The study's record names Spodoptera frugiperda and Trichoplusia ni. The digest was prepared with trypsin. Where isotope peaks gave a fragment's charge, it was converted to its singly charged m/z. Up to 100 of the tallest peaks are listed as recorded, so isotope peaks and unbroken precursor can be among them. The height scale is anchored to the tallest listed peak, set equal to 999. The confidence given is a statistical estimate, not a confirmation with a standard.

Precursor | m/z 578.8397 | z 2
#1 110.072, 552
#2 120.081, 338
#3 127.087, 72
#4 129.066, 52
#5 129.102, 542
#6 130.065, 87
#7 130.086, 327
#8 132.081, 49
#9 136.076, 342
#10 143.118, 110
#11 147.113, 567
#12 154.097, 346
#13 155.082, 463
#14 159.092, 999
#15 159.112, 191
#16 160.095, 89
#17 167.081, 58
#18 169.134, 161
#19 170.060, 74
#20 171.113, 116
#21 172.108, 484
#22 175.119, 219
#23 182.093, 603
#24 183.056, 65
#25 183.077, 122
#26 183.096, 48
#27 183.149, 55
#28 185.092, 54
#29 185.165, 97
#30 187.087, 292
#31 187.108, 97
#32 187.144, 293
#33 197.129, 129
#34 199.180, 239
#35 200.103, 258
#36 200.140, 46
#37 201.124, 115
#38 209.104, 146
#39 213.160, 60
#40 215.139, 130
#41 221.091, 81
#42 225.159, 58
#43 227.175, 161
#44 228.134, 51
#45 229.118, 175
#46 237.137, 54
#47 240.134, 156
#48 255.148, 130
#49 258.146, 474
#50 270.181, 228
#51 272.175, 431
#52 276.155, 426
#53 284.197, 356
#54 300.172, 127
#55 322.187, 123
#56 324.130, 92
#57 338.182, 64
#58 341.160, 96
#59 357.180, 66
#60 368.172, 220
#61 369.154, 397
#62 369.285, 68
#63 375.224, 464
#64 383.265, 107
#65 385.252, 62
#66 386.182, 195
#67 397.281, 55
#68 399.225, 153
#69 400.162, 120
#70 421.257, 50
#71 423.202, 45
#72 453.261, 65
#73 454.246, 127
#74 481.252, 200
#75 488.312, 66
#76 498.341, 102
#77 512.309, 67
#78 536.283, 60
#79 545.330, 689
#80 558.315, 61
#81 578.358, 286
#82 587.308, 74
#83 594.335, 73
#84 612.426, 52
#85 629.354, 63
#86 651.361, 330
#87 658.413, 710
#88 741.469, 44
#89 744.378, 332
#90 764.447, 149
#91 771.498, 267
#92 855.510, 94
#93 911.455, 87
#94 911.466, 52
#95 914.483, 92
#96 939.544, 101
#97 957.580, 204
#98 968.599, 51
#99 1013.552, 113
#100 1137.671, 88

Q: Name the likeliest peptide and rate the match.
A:
  QAWIIGIVEK (almost certain)

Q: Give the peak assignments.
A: 159.092: Imm-W | 658.413: y6 | 545.330: y5 | 182.093: b2-H2O | 147.113: y1 | 129.102: y1-H2O | 172.108: a2 | 258.146: y2-H2O | 375.224: y3 | 272.175: internal WI-CO | 276.155: y2 | 369.154: b3-NH3 | 284.197: internal IIG | 651.361: b6-H2O | 130.086: y1-NH3 | 771.498: y7 | 200.103: b2 | 199.180: internal II-CO | 270.181: internal GIV | 368.172: b3-H2O | 957.580: y8 | 481.252: b4-H2O | 386.182: b3 | 229.118: internal VE | 227.175: internal II | 399.225: internal GIVE | 764.447: b7-H2O | 300.172: internal WI | 183.077: b2-NH3 | 171.113: internal IG | 201.124: internal VE-CO | 143.118: internal IG-CO | 383.265: internal IGIV | 185.165: internal IV-CO | 160.095: Imm-W M+1 | 594.335: b5-H2O | 488.312: y4 | 213.160: internal IV | 397.281: internal IIGI | 183.096: b2-H2O M+1

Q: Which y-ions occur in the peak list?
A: y1, y2, y3, y4, y5, y6, y7 and y8.

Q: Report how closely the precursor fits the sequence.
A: Since the calculated m/z is 578.8399, the error works out to -0.3 ppm.

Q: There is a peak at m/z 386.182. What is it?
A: The peak at m/z 386.182 belongs to b3, i.e. the first 3 residues (QAW), charge 1+.

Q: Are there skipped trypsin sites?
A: No, none.